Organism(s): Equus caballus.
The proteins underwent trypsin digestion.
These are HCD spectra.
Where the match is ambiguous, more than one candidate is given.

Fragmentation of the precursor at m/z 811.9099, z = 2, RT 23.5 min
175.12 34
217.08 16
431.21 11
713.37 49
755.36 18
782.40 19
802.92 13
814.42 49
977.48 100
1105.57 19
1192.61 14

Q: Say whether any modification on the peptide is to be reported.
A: No, there is none to report.

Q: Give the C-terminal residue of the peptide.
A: Arginine (R).

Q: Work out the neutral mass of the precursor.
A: With 1.00728 as the proton mass, (m/z − 1.00728) × 2 = 1621.805 Da.

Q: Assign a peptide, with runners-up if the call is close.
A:
1. LTDTSKYTGSHKER - confident, 99%

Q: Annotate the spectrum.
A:
175.12: y1
217.08: TD internal
431.21: b4
713.37: y6
755.36: y13^2
814.42: y7
977.48: y8
1105.57: y9
1192.61: y10

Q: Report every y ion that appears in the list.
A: y1, y6, y7, y8, y9, y10 and y13.

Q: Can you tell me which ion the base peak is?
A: The annotation at m/z 977.48 is y8, which stands for the last 8 residues (YTGSHKER), charge 1+.

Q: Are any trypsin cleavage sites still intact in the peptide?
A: 2, namely after K6 and K12.